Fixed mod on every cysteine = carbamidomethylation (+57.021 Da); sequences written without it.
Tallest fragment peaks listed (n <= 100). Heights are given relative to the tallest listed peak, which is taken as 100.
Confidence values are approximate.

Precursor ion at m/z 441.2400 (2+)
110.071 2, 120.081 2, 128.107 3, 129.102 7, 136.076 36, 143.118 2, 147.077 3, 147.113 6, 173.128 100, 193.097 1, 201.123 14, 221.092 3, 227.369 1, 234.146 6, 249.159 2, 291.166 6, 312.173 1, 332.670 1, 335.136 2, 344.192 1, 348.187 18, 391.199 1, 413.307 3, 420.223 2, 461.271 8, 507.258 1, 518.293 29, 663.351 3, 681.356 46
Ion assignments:
y1 +K	147.113
y2 +S	234.146
y3 +G	291.166
y4 +G	348.187
y5 +L	461.271
y6 +G	518.293
y7 +Y	681.356
b2 +SL	201.123
y1-H2O	129.102
y7-H2O	663.351
y7-NH3^2+	332.670
a2	173.128
internal-YG-CO	193.097
internal-YG	221.092
internal-YGLG	391.199
imm Y	136.076
Putative IDs: {"SLYGLGGSK": "99%"}
Modified residues: none
Elemental formula: C39H64N10O13
Theoretical neutral mass: 880.4654 Da
Measured neutral mass: 880.465 Da
Residues whose order the peaks leave open: S1-L2

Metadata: Sample origin: Homo sapiens. Recorded for this sample: strain: ARPE-19; material: small extracellular vesicles. Proteolytic enzyme: trypsin. The instrument was Q Exactive HF.